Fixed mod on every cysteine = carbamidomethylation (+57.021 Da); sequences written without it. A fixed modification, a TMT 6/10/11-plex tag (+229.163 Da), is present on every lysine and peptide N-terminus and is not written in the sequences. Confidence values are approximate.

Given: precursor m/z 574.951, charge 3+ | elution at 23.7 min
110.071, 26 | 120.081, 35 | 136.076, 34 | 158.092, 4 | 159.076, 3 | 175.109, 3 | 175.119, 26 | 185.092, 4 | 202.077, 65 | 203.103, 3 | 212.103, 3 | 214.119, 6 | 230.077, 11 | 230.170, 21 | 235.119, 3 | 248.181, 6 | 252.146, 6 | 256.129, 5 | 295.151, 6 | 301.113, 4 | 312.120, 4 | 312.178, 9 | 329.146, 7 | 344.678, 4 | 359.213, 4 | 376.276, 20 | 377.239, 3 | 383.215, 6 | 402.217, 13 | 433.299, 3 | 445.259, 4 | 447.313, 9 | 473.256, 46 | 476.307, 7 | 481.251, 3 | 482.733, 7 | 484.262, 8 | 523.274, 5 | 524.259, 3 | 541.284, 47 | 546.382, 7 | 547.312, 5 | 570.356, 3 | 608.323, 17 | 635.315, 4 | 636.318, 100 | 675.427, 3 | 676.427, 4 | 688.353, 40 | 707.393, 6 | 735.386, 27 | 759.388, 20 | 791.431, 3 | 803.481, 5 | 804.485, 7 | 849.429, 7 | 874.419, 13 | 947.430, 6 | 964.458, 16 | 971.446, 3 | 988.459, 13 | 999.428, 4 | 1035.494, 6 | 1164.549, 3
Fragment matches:
- immonium H, 110.071
- immonium F, 120.081
- immonium Y, 136.076
- y1-NH3, 158.092
- int GT, 159.076
- y1, 175.119
- int VN, 214.119
- int ND, 230.077
- cleaved tag, 230.170
- y2-NH3, 295.151
- int NDA, 301.113
- y2, 312.178
- int VND, 329.146
- y6++, 344.678
- y3, 383.215
- b2, 402.217
- a3, 445.259
- b3, 473.256
- y4, 484.262
- y5-H2O, 523.274
- y5-NH3, 524.259
- y5, 541.284
- a4, 608.323
- b4, 636.318
- y6, 688.353
- a5, 707.393
- b5, 735.386
- y7, 759.388
- b6, 849.429
- y8, 874.419
- b7-NH3, 947.430
- b7, 964.458
- y9, 988.459
- b8, 1035.494
- b9-H2O, 1164.549
ID: GDAYVNDAFGTAHR
Assignment confidence: almost certain, 99%
Modifications: only the fixed ones | Calculated mass: 1721.8324 Da | Explained intensity: 75% | Bonds covered: 12 of 13 | Source protein: Phosphoglycerate kinase (pgk, A0AAD0YX95) | Termini: one end was not made by the enzyme | Order not fixed by the main ion series: G1-D2

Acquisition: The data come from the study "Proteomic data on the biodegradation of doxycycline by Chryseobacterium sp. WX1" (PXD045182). The sample was prepared from Chryseobacterium sp. P567. The digesting enzyme was trypsin. The mass spectrometer used was Orbitrap Exploris 480, with HCD as the fragmentation method.